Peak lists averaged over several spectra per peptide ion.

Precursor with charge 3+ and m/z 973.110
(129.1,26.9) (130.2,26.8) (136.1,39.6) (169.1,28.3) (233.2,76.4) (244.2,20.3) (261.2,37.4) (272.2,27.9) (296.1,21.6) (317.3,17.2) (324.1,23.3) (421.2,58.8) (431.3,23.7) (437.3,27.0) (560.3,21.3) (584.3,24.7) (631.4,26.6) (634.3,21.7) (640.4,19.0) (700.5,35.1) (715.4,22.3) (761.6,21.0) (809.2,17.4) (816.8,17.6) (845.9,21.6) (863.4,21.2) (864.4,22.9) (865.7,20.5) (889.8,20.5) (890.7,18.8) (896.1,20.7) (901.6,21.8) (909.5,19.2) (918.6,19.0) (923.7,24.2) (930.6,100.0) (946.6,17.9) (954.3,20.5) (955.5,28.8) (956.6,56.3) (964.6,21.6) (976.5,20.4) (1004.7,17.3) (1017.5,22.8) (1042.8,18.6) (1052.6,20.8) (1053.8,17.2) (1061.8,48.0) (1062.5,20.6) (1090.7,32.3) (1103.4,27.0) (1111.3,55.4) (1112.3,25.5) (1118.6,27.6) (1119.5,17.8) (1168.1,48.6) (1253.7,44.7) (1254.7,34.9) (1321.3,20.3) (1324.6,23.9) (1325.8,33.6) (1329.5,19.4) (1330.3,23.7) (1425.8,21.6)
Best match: M[Oxidation]IC[Carbamidomethyl]YIVNTAEYC[Carbamidomethyl]HQTSGELAENVAK
Match confidence: 0.99
Also possible: nothing close
Modifications: oxidation on M1, carbamidomethylation on C3 and carbamidomethylation on C12
Calculated monoisotopic mass: 2916.3092 Da
Interpreted peaks: y1-H2O = 129.1; immonium Y = 136.1; a2 = 233.2; b2 = 261.2; y3 = 317.3; b3 = 421.2; y4 = 431.3; y8 2+ = 437.3; y5 = 560.3; b4 = 584.3; y6 = 631.4; y16-H2O 2+ = 909.5; y16 2+ = 918.6; y9 = 930.6; y17 2+ = 954.3; y18 2+ = 1004.7; y10 = 1017.5; y19-H2O 2+ = 1052.6; y19 2+ = 1061.8; y20 2+ = 1111.3; y11 = 1118.6; y11 13C = 1119.5; y23 2+ = 1329.5

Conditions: Organism(s): Zea mays. Fragmentation mode: HCD. Fragment tolerance: 0.5 m/z.